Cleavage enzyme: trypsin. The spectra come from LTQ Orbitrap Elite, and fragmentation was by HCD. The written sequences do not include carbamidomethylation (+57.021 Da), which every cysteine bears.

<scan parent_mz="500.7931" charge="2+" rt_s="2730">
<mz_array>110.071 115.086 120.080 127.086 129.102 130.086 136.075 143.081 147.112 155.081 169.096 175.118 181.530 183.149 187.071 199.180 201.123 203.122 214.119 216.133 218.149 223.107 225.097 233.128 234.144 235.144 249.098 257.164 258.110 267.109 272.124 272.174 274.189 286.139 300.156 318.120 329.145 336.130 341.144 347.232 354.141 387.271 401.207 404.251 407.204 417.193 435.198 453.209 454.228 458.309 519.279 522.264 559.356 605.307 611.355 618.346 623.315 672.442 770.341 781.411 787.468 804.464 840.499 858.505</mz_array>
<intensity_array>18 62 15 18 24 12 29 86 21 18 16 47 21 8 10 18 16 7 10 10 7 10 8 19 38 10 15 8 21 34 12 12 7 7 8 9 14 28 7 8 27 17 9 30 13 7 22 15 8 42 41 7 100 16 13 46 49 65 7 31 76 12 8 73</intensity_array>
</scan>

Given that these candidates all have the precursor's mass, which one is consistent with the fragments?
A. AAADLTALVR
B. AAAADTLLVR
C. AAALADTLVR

It is A, AAADLTALVR.

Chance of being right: 99%
Explained peaks: a2 at 115.086, b2 at 143.081, y1 at 175.118, int(AD) at 187.071, b3 at 214.119, y2-17 at 257.164, int(AAD) at 258.110, y2 at 274.189, int(ADL) at 300.156, b4 at 329.145, y3 at 387.271, y4 at 458.309, y5 at 559.356, y6 at 672.442, y7 at 787.468, y8-18 at 840.499, y8 at 858.505
Looks chimeric with: EHSVLGPYVDGLSK, 3+, precursor 500.93. Ions: y1 at 147.112, y2 at 234.144, b2 at 267.109, y3 at 347.232, b3 at 354.141, y4 at 404.251, b4 at 453.209, y5 at 519.279, y6 at 618.346, b6 at 623.315, y7 at 781.411